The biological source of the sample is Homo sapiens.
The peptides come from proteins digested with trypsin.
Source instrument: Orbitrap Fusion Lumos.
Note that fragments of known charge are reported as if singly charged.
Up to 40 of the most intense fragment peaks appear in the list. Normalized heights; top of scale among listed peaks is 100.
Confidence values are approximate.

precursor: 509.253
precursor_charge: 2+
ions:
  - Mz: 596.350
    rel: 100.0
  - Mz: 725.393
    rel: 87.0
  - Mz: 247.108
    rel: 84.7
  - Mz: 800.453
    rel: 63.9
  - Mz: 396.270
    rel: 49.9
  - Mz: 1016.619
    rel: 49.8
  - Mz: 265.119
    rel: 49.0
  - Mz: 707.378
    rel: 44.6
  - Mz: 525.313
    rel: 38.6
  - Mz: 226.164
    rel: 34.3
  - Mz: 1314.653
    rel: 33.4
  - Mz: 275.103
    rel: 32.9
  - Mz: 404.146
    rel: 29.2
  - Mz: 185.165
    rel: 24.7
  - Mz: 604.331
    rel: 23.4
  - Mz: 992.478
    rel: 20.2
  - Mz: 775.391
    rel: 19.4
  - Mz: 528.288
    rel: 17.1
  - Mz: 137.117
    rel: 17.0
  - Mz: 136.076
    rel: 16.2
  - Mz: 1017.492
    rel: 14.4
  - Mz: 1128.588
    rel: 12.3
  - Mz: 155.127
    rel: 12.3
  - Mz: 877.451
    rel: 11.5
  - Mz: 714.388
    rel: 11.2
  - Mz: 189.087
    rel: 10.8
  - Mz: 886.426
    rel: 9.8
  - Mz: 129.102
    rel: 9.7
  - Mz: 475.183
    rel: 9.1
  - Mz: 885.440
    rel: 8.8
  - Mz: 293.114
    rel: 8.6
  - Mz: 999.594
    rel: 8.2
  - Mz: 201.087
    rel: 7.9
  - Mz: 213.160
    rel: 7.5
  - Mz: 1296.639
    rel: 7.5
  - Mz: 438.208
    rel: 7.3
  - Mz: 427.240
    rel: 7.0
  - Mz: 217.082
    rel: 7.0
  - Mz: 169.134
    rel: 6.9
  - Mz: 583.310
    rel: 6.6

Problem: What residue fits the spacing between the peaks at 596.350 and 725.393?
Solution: A gap of 129.043 fits glutamate (E), residue mass 129.043.

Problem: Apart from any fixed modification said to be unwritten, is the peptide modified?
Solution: Yes, it has a heavy SILAC label on K9.

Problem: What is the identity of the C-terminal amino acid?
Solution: That is lysine (K).

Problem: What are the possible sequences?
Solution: EYEAEGIAK[+8.0142]
ID confidence: high, 99%
Could also be: none in contention

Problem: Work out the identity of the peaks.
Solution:
- 155.127: y1 +K[+8.0142]
- 226.164: y2 +A
- 396.270: y4 +GI
- 525.313: y5 +E
- 596.350: y6 +A
- 725.393: y7 +E
- 293.114: b2 +EY
- 137.117: y1-H2O
- 707.378: y7-H2O
- 275.103: b2-H2O
- 404.146: b3-H2O
- 475.183: b4-H2O
- 265.119: a2
- 201.087: int(EA)
- 136.076: imm Y

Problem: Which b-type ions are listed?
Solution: b2.

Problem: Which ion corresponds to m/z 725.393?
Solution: m/z 725.393: y7, the last 7 residues (EAEGIAK), charge 1+.

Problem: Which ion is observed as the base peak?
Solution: The peak at m/z 596.350 is the ion y6, which here means the last 6 residues (AEGIAK), charge 1+.

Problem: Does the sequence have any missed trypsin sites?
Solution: No missed cleavages.